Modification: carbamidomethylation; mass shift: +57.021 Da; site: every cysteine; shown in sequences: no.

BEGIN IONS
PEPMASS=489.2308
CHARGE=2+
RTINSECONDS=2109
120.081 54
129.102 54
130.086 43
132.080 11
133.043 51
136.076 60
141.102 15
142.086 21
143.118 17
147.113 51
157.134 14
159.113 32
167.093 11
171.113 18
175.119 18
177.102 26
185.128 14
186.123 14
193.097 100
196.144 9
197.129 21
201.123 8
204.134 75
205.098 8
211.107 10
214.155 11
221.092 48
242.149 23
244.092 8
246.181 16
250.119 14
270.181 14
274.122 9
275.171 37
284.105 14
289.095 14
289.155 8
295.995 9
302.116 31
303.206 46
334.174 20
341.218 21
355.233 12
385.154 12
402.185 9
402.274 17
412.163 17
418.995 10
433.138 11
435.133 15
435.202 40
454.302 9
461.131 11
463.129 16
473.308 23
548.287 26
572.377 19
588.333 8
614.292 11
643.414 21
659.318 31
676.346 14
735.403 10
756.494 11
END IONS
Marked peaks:
| m/z | ion |
|---|---|
| 147.113 | y1 +K |
| 204.134 | y2 +G |
| 275.171 | y3 +A |
| 435.202 | y4 +C |
| 548.287 | y5 +L |
| 676.346 | y6 +Q |
| 142.086 | b1 +[Formyl]-L |
| 302.116 | b2 +C |
| 129.102 | y1-H2O |
| 130.086 | y1-NH3 |
| 186.123 | y2-H2O |
| 659.318 | y6-NH3 |
| 284.105 | b2-H2O |
| 412.163 | b3-H2O |
| 274.122 | a2 |
| 402.185 | a3 |
| 289.095 | internal-CAG |
| 133.043 | imm. C(cam) |
Leading candidate: [Formyl]-LCQLCAGK
Est. probability: 0.90
Not ruled out: none in contention
Formula: C39H68N12O13S2
Mass error: +0.0 ppm
Explained intensity: 38%
Cleavages seen: 7 of 7
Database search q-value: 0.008
Protein match: Serotransferrin (TF, Q29443)
Residues: 188-195
Neutral mass: 976.447 Da

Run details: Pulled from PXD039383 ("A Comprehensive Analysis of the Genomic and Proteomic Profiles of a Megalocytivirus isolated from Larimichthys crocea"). Sample organism: Megalocytivirus sp. Recorded for this sample: strain: FD201807; material: supernatant of virus-infected cells; genome: OQ475017. Digestion was done with trypsin. Note that the data were acquired on Q Exactive HF with HCD fragmentation.